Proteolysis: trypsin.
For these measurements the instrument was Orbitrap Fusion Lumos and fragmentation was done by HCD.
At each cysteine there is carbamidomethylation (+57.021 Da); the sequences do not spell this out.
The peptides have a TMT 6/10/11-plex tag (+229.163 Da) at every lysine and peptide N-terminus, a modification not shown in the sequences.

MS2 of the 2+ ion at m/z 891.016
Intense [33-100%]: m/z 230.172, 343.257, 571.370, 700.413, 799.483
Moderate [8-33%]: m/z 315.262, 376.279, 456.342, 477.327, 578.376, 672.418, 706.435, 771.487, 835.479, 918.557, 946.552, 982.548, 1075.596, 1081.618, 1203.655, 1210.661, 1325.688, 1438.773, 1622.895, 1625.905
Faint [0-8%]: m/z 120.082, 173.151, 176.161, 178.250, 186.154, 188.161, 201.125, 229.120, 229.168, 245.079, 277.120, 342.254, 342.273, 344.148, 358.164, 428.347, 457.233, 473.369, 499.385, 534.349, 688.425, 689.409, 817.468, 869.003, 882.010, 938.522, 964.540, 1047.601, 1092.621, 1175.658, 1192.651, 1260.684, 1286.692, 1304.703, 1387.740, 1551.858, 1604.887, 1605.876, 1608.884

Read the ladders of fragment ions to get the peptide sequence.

Neutral mass 1780.017 Da (precursor m/z 891.016, 2+).

For the y series, read from the C-terminus and start from water plus a proton (19.018):
y1 376.279: +357.261 = K(+229.16)
y2 477.327: +101.048 = T
y3 578.376: +101.049 = T
y4 706.435: +128.059 = Q
y5 835.479: +129.044 = E
y6 982.548: +147.069 = F
y7 1081.618: +99.070 = V
y8 1210.661: +129.043 = E
y9 1325.688: +115.027 = D
y10 1438.773: +113.085 = L/I
From the end of the y ladder to the whole peptide (MH+): 342.25 = L/I with the terminal +229.16

b ladder, starting at 1.007 for a proton, read from the N-terminus:
b1 343.257: +342.250 = L/I with the terminal +229.16
b2 456.342: +113.085 = L/I
b3 571.370: +115.028 = D
b4 700.413: +129.043 = E
b5 799.483: +99.070 = V
b6 946.552: +147.069 = F
b7 1075.596: +129.044 = E
b8 1203.655: +128.059 = Q
b9 1304.703: +101.048 = T
Subtracting water and the last b ion from MH+: 458.31 = a gap that may be K(+229.16) + T (this step gives no order)

So the match is LLDEVFEQTTK, and its mass works out to 1780.002 Da. The masses do not tell L from I, so that choice is not read from the ladders.

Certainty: high, 99%
Fragment ions: 120.082: F immonium; 201.125: int LD-CO; 229.120: int LD; 230.172: intact tag; 245.079: int DE; 277.120: int FE; 315.262: a1; 343.257: b1; 344.148: int DEV; 358.164: int LDE; 376.279: y1; 428.347: a2; 456.342: b2; 457.233: int LDEV; 477.327: y2; 571.370: b3; 578.376: y3; 672.418: a4; 688.425: y4-H2O; 689.409: y4-NH3; 700.413: b4; 706.435: y4; 771.487: a5; 799.483: b5; 817.468: y5-H2O; 835.479: y5; 882.010: prec-H2O^2; 918.557: a6; 946.552: b6; 964.540: y6-H2O; 982.548: y6; 1047.601: a7; 1075.596: b7; 1081.618: y7; 1175.658: a8; 1192.651: y8-H2O; 1203.655: b8; 1210.661: y8; 1286.692: b9-H2O; 1304.703: b9; 1325.688: y9; 1387.740: b10-H2O; 1438.773: y10